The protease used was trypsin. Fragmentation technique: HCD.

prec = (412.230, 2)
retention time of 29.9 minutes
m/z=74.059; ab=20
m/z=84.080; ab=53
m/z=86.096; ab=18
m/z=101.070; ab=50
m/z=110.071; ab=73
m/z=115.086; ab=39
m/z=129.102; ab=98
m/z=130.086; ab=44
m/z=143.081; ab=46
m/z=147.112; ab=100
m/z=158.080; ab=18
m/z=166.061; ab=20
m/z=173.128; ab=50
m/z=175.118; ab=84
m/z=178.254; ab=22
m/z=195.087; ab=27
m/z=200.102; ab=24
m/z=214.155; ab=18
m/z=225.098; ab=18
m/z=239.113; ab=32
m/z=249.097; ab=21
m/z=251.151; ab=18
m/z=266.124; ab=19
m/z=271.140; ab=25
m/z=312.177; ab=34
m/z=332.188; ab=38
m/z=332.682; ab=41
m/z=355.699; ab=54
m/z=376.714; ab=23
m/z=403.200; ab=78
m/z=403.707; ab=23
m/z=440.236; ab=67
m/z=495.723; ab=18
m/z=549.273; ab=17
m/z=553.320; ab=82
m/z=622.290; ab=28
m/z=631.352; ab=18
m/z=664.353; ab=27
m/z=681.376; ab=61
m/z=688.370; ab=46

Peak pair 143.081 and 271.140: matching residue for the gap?
Observed difference: 128.059. Matching residue: glutamine (Q). Residue mass: 128.059.

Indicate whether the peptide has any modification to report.
None.

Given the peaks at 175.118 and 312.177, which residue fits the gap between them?
The match is histidine (H): gap 137.059, residue mass 137.059.

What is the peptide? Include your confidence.
AAQLQHR
Estimated probability: 0.99

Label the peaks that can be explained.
[(86.096, "Imm-L/I"), (101.070, "Imm-Q"), (110.071, "Imm-H"), (115.086, "a2"), (143.081, "b2"), (175.118, "y1"), (271.140, "b3"), (312.177, "y2"), (332.682, "y5-NH3²⁺"), (376.714, "y6²⁺"), (440.236, "y3"), (553.320, "y4"), (664.353, "y5-NH3"), (681.376, "y5")]

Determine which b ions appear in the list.
b2 and b3.

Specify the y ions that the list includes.
y1, y2, y3, y4, y5 and y6.

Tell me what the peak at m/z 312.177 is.
The annotation at m/z 312.177 is y2, which stands for the last 2 residues (HR), charge 1+.

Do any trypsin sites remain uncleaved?
None.